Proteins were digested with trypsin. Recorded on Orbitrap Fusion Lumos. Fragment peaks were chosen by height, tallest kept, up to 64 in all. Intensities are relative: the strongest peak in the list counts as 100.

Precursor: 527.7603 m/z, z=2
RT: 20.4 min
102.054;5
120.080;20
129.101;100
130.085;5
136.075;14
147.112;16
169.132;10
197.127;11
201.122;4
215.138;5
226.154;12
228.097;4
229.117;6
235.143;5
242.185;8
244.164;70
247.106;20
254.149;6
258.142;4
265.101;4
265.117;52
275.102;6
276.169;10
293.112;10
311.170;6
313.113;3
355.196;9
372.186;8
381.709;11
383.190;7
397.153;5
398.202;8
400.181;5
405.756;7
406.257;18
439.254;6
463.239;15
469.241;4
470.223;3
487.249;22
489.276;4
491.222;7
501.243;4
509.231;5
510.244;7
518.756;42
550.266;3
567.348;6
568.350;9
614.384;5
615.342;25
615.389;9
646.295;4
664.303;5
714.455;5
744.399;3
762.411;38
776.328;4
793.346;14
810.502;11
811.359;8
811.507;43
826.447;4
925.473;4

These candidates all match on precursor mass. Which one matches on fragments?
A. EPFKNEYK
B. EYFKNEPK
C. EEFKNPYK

B
Matched b and y ions by option: 3 for A, 10 for B and 3 for C.

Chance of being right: 99%
What each peak is:
ion	m/z
a1	102.054
imm F	120.080
y1-18	129.101
y1-17	130.085
imm Y	136.075
y1	147.112
y2-18	226.154
y2	244.164
a2	265.117
b2-18	275.102
int. FK	276.169
b2	293.112
y3-18	355.196
int. KNE	372.186
y6^2	381.709
y7^2	463.239
y4-18	469.241
y4-17	470.223
y4	487.249
p-18^2	518.756
b4-18	550.266
y5	615.342
b5-18	664.303
y6-18	744.399
y6	762.411
b6-18	793.346
b6	811.359
y7	925.473